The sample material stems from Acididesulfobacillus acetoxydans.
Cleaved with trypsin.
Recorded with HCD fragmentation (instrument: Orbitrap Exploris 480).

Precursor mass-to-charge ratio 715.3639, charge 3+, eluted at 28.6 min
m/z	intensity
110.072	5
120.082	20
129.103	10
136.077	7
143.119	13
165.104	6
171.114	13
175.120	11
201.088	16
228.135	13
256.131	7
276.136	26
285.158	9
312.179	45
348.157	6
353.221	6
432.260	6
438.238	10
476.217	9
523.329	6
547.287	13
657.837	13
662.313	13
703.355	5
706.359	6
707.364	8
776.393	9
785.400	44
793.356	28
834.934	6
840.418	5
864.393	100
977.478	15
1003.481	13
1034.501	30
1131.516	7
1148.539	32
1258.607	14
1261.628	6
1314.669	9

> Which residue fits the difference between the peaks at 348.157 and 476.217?
Measured gap 128.060 versus residue mass 128.059: a match to glutamine (Q).

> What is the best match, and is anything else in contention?
AEFQVPGTPTLYHYIDHR
Reliability: almost certain

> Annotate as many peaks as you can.
Imm-H 110.072; Imm-F 120.082; Imm-Y 136.077; y1 175.120; b2 201.088; int PGT 256.131; y2 312.179; b3 348.157; b4 476.217; y10 2+ 657.837; y5 703.355; y13-H2O 2+ 776.393; y13 2+ 785.400; y14 2+ 834.934; y6 840.418; y7 1003.481; y10 1314.669

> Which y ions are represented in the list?
y1, y2, y5, y6, y7, y10, y13 and y14.

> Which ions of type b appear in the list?
b2, b3 and b4.